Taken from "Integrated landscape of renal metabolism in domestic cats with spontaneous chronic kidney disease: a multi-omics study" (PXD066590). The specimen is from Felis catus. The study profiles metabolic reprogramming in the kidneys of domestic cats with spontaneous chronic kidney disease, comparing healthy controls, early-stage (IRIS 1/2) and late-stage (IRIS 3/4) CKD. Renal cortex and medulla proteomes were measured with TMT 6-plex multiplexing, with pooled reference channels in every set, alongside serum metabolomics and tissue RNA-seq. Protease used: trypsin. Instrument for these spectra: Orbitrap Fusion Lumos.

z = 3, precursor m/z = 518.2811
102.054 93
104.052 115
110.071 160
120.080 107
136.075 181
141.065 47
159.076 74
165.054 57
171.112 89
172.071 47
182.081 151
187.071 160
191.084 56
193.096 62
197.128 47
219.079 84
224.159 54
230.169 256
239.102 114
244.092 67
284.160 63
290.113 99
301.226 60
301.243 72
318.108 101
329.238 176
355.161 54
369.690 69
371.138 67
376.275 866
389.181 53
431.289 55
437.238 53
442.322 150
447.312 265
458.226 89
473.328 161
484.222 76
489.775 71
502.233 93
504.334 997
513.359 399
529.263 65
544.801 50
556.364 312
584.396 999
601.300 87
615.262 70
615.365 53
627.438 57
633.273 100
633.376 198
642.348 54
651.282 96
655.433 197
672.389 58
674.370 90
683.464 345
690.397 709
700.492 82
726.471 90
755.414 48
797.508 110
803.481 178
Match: MSMSTLVLGEGAK(tmt) (very high)
Modified residues: a TMT 6/10/11-plex tag on K13
Monoisotopic mass: 1551.8203 Da
Mass error: +0.7 ppm
Intensity explained: 42%
Cleavages seen: 8 of 12
From protein: Protein AMBP (AMBP, E1CJT2)
Precursor neutral mass: 1551.821 Da
Stretches of unproven order: M1-S2, M3-L6
Peak annotations: 102.054 [immonium E]; 104.052 [immonium M]; 191.084 [a2+]; 219.079 [b2+]; 224.159 [y2++]; 230.169 [cleaved tag]; 244.092 [int GEG]; 376.275 [y1+]; 447.312 [y2+]; 504.334 [y3+]; 615.365 [y4-H2O+]; 633.273 [b6-H2O+]; 633.376 [y4+]; 651.282 [b6+]; 672.389 [y5-H2O+]; 690.397 [y5+]; 803.481 [y6+]